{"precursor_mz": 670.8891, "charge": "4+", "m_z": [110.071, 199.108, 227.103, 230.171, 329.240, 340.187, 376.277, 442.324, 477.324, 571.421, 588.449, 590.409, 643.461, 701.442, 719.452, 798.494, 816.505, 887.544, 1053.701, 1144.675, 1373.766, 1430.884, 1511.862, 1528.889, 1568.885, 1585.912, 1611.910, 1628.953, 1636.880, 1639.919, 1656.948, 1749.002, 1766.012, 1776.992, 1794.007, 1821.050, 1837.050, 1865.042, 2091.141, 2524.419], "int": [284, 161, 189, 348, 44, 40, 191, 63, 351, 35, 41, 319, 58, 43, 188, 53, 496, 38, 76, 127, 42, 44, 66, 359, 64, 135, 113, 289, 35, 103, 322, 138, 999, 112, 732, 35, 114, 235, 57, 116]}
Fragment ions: 376.277 -> y1 +K(tmt), 477.324 -> y2 +T, 590.409 -> y3 +L, 719.452 -> y4 +E, 816.505 -> y5 +P, 887.544 -> y6 +A, 1144.675 -> b6, 1528.889 -> b9 +RLD, 1585.912 -> b10 +G, 1656.948 -> b11 +A, 1794.007 -> b12 +H, 1865.042 -> b13 +A, 2091.141 -> b15 +PE, 701.442 -> y4-H2O, 798.494 -> y5-H2O, 1511.862 -> b9-NH3, 1568.885 -> b10-NH3, 1639.919 -> b11-NH3, 1776.992 -> b12-NH3, 1628.953 -> a11, 1766.012 -> a12, 1837.050 -> a13, 199.108 -> internal-PE-CO, 227.103 -> internal-PE, 340.187 -> internal-PEL, 110.071 -> H immonium, 230.171 -> tag ion
Candidates, best first:
#1 (tmt)-NSQK(tmt)IDRLDGAHAPELTK(tmt), probability 99%
PTMs: a TMT 6/10/11-plex tag on the N-terminus, a TMT 6/10/11-plex tag on K4 and a TMT 6/10/11-plex tag on K18
Mass error: -0.1 ppm
Share of listed intensity explained: 88%
Backbone bonds with an ion: 10 of 17
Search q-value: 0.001
From protein: Glutaredoxin-3 (GLRX3, O76003)
Residues: 93-110

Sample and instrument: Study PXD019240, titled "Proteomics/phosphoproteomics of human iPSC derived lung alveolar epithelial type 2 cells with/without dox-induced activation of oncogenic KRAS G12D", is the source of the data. Species: Homo sapiens. Conditions of this sample: strain: iPSC line with NKX2-1 GFP and SFTPC tdTomato reporters; material: iPSC-derived alveolar epithelial type 2 cells; genotype: doxycycline-inducible KRAS G12D in AAVS1; extract: whole proteome; tmt mix: doxycycline vs vehicle. Digest: trypsin. MS used: Q Exactive HF-X. Peaks come from MaxQuant's processed lists, in which most multiply charged fragments are given as 1+.